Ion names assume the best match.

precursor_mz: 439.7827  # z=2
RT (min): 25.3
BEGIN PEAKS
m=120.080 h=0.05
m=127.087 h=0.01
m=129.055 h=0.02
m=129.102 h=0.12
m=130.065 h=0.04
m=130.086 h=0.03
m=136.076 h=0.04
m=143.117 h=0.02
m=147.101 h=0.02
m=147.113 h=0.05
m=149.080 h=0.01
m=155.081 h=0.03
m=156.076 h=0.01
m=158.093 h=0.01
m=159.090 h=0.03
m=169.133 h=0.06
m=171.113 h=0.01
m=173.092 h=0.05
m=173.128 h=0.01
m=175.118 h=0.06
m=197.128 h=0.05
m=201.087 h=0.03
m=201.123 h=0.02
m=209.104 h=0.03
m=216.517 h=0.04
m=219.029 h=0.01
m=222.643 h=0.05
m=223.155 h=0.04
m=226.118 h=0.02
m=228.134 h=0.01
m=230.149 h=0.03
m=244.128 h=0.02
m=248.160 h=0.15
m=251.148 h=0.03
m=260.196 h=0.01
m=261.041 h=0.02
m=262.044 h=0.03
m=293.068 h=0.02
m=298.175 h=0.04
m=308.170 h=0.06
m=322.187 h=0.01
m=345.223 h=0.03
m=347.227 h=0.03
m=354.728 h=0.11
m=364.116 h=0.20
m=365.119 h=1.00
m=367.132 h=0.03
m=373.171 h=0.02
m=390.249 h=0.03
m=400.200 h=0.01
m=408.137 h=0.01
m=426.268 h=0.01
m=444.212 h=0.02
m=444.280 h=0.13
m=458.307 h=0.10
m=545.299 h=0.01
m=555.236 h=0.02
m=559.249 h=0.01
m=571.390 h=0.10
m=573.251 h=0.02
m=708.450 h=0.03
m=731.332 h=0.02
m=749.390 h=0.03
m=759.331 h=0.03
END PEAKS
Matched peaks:
  143.12 a2
  158.09 y1-NH3
  171.11 b2
  175.12 y1
  308.17 b3
  345.22 y3
  354.73 y6++
  390.25 y7++
  458.31 y4
  571.39 y5
  708.45 y6
First choice: VAHILGIR
Match confidence: secure, 99%
Chemical formula: C40H71N13O9; Calculated monoisotopic mass: 877.5498 Da; Error: +1.2 ppm; Matched intensity: 17%; Backbone bonds with an ion: 6 of 7; Taxon: Mus musculus; Measured neutral mass: 877.551 Da

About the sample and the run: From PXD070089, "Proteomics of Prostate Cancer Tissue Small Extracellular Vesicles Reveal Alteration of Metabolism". Species: Mus musculus. Recorded for this sample: material: prostate tissue small extracellular vesicles; extract: ultracentrifugation with iodixanol density cushion. The digest was prepared with trypsin. The instrument in this experiment was Q Exactive HF; ions were fragmented by HCD.